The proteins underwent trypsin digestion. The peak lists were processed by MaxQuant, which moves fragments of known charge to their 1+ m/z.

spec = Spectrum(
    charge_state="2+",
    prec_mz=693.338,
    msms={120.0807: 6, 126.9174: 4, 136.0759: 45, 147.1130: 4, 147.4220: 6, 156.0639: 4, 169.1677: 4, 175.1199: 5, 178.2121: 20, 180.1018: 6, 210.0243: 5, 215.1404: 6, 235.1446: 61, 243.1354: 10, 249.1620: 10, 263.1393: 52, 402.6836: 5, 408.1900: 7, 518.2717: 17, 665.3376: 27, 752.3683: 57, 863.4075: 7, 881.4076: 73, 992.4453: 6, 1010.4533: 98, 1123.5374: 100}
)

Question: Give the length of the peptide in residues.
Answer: 12 residues long.

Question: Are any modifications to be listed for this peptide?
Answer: The answer is no.

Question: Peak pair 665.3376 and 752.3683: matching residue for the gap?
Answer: For a gap of 87.0307, the match is serine (S), with residue mass 87.0320.

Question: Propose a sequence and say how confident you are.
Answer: VYLEESFGNATR, 99%

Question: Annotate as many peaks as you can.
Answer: [(175.1199, "y(1)"), (518.2717, "y(5)"), (665.3376, "y(6)"), (752.3683, "y(7)"), (881.4076, "y(8)"), (1010.4533, "y(9)"), (1123.5374, "y(10)"), (263.1393, "b(2)"), (863.4075, "y(8)-H2O"), (992.4453, "y(9)-H2O"), (235.1446, "a(2)"), (215.1404, "int LE-CO"), (243.1354, "int LE"), (120.0807, "imm F"), (136.0759, "imm Y")]

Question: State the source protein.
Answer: Serine/threonine-protein phosphatase 2A activator (LOC118262483, A0A9R0EF00, Spodoptera frugiperda), residues 163 to 174 (not unique: other genes encoding it, 1).

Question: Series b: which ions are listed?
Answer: b2.

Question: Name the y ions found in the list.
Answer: y1, y5, y6, y7, y8, y9 and y10.